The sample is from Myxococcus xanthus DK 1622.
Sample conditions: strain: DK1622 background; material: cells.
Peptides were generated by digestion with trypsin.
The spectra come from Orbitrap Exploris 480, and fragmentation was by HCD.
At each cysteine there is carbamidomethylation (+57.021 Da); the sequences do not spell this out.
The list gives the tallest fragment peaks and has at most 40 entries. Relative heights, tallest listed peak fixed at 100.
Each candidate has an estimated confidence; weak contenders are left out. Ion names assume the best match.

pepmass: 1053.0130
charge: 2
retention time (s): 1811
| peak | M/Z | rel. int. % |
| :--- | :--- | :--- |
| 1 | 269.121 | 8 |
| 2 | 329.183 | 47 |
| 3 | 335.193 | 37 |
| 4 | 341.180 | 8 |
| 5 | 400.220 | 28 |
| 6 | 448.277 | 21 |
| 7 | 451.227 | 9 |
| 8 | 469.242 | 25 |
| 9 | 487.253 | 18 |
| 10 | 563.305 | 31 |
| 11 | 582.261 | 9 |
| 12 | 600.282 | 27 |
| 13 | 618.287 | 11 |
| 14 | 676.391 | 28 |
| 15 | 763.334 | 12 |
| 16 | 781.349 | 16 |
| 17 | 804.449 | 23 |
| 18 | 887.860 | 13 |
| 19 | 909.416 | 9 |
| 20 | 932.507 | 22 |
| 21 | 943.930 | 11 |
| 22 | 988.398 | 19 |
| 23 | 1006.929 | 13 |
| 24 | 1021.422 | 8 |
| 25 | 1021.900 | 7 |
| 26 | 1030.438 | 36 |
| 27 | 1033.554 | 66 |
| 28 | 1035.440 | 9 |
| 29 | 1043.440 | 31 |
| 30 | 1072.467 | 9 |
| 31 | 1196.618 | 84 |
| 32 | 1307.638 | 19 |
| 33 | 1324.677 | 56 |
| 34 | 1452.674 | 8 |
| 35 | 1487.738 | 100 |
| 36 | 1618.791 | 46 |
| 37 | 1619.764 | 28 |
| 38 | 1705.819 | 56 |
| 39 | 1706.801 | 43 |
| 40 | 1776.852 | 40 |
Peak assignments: 335.193 [y3 +TSK]; 448.277 [y4 +L]; 563.305 [y5 +D]; 676.391 [y6 +L]; 804.449 [y7 +Q]; 932.507 [y8 +Q]; 1033.554 [y9 +T]; 1196.618 [y10 +Y]; 1324.677 [y11 +Q]; 1487.738 [y12 +Y]; 1618.791 [y13 +M]; 1705.819 [y14 +S]; 1776.852 [y15 +A]; 329.183 [b3 +SLQ]; 400.220 [b4 +A]; 487.253 [b5 +S]; 618.287 [b6 +M]; 781.349 [b7 +Y]; 909.416 [b8 +Q]; 469.242 [b5-H2O]; 600.282 [b6-H2O]
Peptide candidates:
- SLQASMYQYTQQLDLTSK | 99%
PTMs: none | Calculated mass: 2104.0147 Da | Precursor error: -1.5 ppm | Share of listed intensity explained: 72% | Cleavages seen: 13 of 17 | Species: Myxococcus xanthus | Measured neutral mass: 2104.011 Da